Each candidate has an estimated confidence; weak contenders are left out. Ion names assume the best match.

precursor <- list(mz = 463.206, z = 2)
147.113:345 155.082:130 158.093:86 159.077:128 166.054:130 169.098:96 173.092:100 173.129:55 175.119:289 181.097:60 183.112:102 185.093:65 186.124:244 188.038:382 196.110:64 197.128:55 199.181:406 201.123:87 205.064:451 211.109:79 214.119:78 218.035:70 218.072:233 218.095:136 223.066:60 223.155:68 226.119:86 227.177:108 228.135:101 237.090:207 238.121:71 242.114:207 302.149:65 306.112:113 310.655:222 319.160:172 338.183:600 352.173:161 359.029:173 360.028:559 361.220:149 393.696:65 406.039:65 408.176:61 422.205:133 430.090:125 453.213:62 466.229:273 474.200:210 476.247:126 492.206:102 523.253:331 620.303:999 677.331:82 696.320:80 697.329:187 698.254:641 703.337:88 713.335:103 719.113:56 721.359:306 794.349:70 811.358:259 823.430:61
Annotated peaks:
y1 +K	147.113
y3 +GD	319.160
y4 +F	466.229
y5 +G	523.253
y6 +P	620.303
y6²⁺	310.655
b2 +GM(+15.99)	205.064
b3 +T	306.112
y7-H2O	703.337
y7-H2O²⁺	352.173
b3-CH4SO	242.114
int PGF	302.149
int PGFGD	474.200
Sequence: GM(+15.99)TPGFGDK, probability 0.99
Chemical formula: C39H60N10O14S | Calculated monoisotopic mass: 924.4011 Da | Cleavages seen: 6 of 8 | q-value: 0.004 | Protein match: Glutamate dehydrogenase 1, mitochondrial (GLUD1, P00367) | Position in protein: 294-302 | Peptide ends: one end was not made by the enzyme

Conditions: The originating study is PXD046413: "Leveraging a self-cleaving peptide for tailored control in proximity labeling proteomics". This one is from Homo sapiens. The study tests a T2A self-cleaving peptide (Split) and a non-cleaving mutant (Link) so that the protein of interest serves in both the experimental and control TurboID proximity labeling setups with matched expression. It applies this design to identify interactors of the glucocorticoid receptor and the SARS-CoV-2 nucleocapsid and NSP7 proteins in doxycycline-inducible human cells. Sample conditions: material: cells; extract: streptavidin pull-down of biotinylated proteins. The digestion used trypsin. Acquired on Q Exactive HF. Where isotope peaks gave a fragment's charge, it was converted to its singly charged m/z.